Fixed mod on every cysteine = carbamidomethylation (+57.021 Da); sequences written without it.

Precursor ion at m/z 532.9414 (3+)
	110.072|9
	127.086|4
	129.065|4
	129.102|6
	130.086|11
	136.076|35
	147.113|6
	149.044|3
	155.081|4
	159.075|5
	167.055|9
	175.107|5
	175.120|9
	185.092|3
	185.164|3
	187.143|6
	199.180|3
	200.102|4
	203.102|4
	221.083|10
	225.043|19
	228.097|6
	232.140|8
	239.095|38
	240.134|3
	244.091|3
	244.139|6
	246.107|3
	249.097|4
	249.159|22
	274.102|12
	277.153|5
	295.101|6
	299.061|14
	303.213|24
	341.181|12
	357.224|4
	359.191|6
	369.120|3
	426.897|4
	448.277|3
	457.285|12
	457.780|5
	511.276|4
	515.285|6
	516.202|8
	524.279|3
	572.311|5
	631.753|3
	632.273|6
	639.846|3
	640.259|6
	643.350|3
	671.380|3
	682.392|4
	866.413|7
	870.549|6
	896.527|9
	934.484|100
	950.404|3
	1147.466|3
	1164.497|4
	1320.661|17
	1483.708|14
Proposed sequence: IYGDTIPGHQPDKR
Confidence: confident, 99%
Alternative assignments: none
Modifications: none | Elemental formula: C70H109N21O22 | Calculated monoisotopic mass: 1595.8056 Da | Share of listed intensity explained: 49% | Bonds covered: 8 of 13 | Species: Pseudomonas aeruginosa | Precursor neutral mass: 1595.802 Da
What each peak is: 110.072 [imm H], 127.086 [int PG-CO], 136.076 [imm Y], 155.081 [int PG], 175.120 [y1], 249.159 [a2], 274.102 [int GDT], 277.153 [b2], 303.213 [y2], 341.181 [int PDK], 515.285 [y4], 524.279 [y9(2+)], 632.273 [int PGHQPD], 643.350 [y5], 934.484 [y8], 1320.661 [y12], 1483.708 [y13]

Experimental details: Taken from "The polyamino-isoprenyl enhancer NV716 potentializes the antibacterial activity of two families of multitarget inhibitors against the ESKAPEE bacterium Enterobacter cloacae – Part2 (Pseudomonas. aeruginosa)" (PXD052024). Sample organism: Pseudomonas aeruginosa BWHPSA046. Sample details: strain: PAO1; material: total cell lysate; extract: streptavidin enrichment of desthiobiotin-clicked proteins. Digest: trypsin. Run on Q Exactive Plus. Where isotope peaks gave a fragment's charge, it was converted to its singly charged m/z.